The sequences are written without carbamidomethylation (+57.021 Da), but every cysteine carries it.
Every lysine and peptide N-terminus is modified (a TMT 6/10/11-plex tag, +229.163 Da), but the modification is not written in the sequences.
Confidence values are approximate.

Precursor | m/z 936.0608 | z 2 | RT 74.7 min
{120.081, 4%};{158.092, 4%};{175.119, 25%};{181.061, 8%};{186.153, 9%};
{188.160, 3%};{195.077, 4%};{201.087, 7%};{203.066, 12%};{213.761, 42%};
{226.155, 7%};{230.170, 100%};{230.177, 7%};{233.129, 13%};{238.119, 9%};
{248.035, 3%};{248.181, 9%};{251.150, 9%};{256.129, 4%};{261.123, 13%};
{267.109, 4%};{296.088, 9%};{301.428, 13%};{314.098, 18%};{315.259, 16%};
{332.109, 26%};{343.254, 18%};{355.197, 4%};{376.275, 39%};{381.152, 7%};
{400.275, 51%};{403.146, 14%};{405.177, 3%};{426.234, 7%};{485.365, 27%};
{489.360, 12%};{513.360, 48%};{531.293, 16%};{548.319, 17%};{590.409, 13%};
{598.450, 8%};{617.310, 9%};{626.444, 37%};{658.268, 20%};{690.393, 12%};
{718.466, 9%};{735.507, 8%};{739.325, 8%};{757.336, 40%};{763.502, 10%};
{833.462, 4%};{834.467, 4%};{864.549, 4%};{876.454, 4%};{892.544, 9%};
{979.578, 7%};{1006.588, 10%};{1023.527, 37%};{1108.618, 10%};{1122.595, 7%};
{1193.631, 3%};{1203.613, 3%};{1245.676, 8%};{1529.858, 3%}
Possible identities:
#1 IGILHENFQTLK [0.99]
PTMs: only the fixed ones
Elemental formula: C81[13C]8H145N19[15N]2O22
Calculated monoisotopic mass: 1870.1082 Da
Mass error: -0.6 ppm
Intensity explained: 49%
Bond coverage: 11 of 11
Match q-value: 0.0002
Fragment annotation:
m/z 120.081: immonium F
m/z 230.170: whole tag
m/z 315.259: a1
m/z 343.254: b1
m/z 376.275: y1
m/z 381.152: internal-HEN
m/z 400.275: b2
m/z 485.365: a3
m/z 489.360: y2
m/z 513.360: b3
m/z 590.409: y3
m/z 598.450: a4
m/z 626.444: b4
m/z 718.466: y4
m/z 735.507: a5
m/z 763.502: b5
m/z 864.549: a6
m/z 892.544: b6
m/z 979.578: y6
m/z 1006.588: b7
m/z 1108.618: y7
m/z 1245.676: y8

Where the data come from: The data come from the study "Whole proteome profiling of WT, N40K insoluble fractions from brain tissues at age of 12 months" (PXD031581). The sample was prepared from Mus musculus. Hippocampus extracted with RIPA; insoluble pellet in 8 M urea/2% SDS, in-gel digestion, TMT labeling, basic pH RP-HPLC into 80 fractions, 2.5 h C18 nanoLC gradient, Q Exactive HF data-dependent MS/MS. Experimental condition: run type: fraction series; material: hippocampus; time: 12 months of age; extract: RIPA-insoluble fraction (8 M urea, 2% SDS); tmt mix: wild type and N40K transgenic; fraction: 33. The protease here was trypsin. The measurements used Q Exactive HF as the mass spectrometer and HCD for fragmentation.